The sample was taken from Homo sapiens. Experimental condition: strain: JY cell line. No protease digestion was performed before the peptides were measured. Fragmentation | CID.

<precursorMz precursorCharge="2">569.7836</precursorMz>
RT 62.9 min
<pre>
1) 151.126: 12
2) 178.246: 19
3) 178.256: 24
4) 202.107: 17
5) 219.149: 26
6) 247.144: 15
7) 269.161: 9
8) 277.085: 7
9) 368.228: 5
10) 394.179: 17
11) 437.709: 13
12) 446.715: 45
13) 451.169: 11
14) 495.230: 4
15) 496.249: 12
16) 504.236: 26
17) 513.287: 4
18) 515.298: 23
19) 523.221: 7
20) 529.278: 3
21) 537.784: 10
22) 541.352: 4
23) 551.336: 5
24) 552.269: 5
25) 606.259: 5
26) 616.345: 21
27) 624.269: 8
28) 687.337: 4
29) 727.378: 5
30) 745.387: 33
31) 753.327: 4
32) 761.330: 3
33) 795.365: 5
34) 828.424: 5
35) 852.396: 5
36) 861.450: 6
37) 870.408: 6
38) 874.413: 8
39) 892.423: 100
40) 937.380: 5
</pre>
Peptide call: FVM[+15.9949]ETFVHL [high]
Monoisotopic mass: 1137.5529 Da; Matched intensity: 77%; Bond coverage: 8 of 8; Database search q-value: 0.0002; Source protein: BOS complex subunit TMEM147 (TMEM147, Q9BVK8); Location: 181-189; Taxon: Homo sapiens; Residues the ladder does not order: none
Annotation:
| m/z | ion |
|---|---|
| 219.15 | a_2 |
| 247.14 | b_2 |
| 269.16 | y_2 |
| 277.09 | int(M[+15.9949]E) |
| 368.23 | y_3 |
| 394.18 | b_3 |
| 437.71 | y_7-18^2 |
| 446.72 | y_7^2 |
| 495.23 | b_8-18^2 |
| 496.25 | y_8^2 |
| 504.24 | b_8^2 |
| 515.30 | y_4 |
| 523.22 | b_4 |
| 537.78 | parent-64^2 |
| 606.26 | b_5-18 |
| 616.35 | y_5 |
| 624.27 | b_5 |
| 727.38 | y_6-18 |
| 745.39 | y_6 |
| 753.33 | b_6-18 |
| 828.42 | y_7-64 |
| 852.40 | b_7-18 |
| 870.41 | b_7 |
| 874.41 | y_7-18 |
| 892.42 | y_7 |